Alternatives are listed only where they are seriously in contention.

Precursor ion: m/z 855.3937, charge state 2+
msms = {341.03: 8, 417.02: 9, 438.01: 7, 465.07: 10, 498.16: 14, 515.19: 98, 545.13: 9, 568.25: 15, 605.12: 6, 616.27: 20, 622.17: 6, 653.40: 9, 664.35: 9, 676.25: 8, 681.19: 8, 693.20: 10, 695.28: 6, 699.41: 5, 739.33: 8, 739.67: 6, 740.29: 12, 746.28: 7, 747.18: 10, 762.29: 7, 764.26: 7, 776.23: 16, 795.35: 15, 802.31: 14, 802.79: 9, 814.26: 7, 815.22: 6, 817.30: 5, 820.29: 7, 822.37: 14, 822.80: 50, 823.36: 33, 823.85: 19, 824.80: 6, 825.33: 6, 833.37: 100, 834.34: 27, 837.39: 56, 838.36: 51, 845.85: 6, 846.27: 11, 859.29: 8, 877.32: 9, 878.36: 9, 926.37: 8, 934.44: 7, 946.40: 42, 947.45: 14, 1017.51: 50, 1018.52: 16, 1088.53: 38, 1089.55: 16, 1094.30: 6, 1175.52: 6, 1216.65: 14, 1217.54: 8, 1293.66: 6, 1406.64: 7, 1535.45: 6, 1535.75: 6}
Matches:
#1 MTNM[+15.9949]QAALGC[+57.0215]AQLER, 85%
#2 M[+15.9949]TNMQAALGC[+57.0215]AQLER, 15%
The peaks do not settle the modification site.
Modifications: oxidation on M4 and carbamidomethylation on C10
Formula: C67H116N22O24S3
Calculated monoisotopic mass: 1708.7695 Da
Precursor mass error: +2.0 ppm
Share of listed intensity explained: 48%
Annotation (first sequence):
y7^2+ or y3: 417.02
y4 or y10^2+: 545.13
b5-NH3: 605.12
y5: 616.27
b5: 622.17
b6-NH3: 676.25
b6: 693.20
y13^2+: 739.33
b7-H2O: 746.28
b7-NH3: 747.18
b7: 764.26
y6: 776.23
y7: 833.37
y7 iso1: 834.34
parent-H2O^2+: 846.27
b8-H2O: 859.29
b8: 877.32
b9: 934.44
y8: 946.40
y8 iso1: 947.45
y9: 1017.51
y9 iso1: 1018.52
y10: 1088.53
y10 iso1: 1089.55
b10: 1094.30
y11: 1216.65
y11 iso1: 1217.54
b12: 1293.66
b13: 1406.64
b14: 1535.75

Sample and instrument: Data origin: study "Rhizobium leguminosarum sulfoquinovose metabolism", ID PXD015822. Organism: Rhizobium cf. leguminosarum. Recorded for this sample: material: whole cell lysate; treatment: sulfoquinovose. enzyme=trypsin. Fragmentation: CID; instrument: LTQ Orbitrap Elite. Fragment tolerance: 0.5 m/z.